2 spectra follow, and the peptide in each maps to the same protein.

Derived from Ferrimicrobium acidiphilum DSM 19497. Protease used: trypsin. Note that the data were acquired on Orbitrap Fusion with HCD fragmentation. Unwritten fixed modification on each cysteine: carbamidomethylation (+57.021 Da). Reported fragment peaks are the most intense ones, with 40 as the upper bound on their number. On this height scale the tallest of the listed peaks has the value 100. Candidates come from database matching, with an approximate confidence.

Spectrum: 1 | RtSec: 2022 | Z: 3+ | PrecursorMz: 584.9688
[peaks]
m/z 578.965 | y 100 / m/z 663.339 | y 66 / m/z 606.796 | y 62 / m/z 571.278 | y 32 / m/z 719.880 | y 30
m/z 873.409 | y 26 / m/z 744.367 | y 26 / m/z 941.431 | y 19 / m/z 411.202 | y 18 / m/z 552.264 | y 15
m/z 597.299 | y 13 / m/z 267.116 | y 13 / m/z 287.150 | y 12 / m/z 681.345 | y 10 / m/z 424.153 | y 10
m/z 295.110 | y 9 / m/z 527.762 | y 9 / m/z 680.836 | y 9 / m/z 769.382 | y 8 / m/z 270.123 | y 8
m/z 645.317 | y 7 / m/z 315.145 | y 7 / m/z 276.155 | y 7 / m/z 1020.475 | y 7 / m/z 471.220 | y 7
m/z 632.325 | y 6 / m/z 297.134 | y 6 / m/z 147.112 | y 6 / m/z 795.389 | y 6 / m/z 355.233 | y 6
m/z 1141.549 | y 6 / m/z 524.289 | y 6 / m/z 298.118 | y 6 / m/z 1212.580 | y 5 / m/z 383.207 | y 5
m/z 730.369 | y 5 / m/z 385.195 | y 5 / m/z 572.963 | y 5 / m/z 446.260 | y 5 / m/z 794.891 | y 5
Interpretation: QWILASLGDHADAVEK
Certainty: near certain, 99%
What each peak is: {"147.112": "y1+", "276.155": "y2+", "446.260": "y4+", "632.325": "y6+", "769.382": "y7+", "385.195": "y7++", "941.431": "y9+", "471.220": "y9++", "527.762": "y10++", "1141.549": "y11+", "571.278": "y11++", "1212.580": "y12+", "606.796": "y12++", "663.339": "y13++", "719.880": "y14++", "315.145": "b2+", "297.134": "b2-H2O+", "298.118": "b2-NH3+", "411.202": "b3-NH3+", "524.289": "b4-NH3+", "645.317": "b12-H2O++", "680.836": "b13-H2O++", "730.369": "b14-H2O++", "794.891": "b15-H2O++", "795.389": "b15-NH3++", "287.150": "a2+", "578.965": "precursor-H2O+++"}
Likely also present: M(+15.99)FEFSFTSR [z=2] - b2+ 295.110, b3+ 424.153, y5+ 597.299, y6+ 744.367, y7+ 873.409, y8+ 1020.475

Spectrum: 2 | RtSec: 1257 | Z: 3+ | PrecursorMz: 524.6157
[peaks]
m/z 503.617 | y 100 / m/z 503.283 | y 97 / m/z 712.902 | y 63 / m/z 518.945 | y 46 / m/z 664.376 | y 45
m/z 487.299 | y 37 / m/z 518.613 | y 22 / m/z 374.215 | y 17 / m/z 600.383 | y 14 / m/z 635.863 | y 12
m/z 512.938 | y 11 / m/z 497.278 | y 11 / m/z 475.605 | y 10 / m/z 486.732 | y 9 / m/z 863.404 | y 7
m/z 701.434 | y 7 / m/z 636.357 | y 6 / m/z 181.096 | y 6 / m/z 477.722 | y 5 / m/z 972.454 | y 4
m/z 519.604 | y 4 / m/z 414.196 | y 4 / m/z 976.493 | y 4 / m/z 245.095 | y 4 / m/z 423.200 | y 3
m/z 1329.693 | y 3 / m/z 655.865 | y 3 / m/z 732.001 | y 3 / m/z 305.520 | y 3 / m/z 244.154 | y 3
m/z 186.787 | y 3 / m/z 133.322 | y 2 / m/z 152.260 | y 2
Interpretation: M(+15.99)PGNRPTTTILAQR
Certainty: near certain, 99%
What each peak is: {"374.215": "y3+", "487.299": "y4+", "244.154": "y4++", "600.383": "y5+", "701.434": "y6+", "635.863": "y11++", "664.376": "y12++", "712.902": "y13++", "475.605": "y13+++", "245.095": "b2+", "972.454": "b9+", "486.732": "b9++", "655.865": "y12-NH3++", "181.096": "b2-CH4SO+", "477.722": "b9-H2O++", "503.283": "precursor-CH4SO+++", "518.613": "precursor-H2O+++", "518.945": "precursor-NH3+++", "503.617": "precursor-CH4SO+++ isotope"}

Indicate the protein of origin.
Glucose-6-phosphate isomerase (pgi, A0A0D8FXW8).

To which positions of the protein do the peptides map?
QWILASLGDHADAVEK (228-243), MPGNRPTTTILAQR (460-473).

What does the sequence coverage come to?
30 out of 551 residues (5%).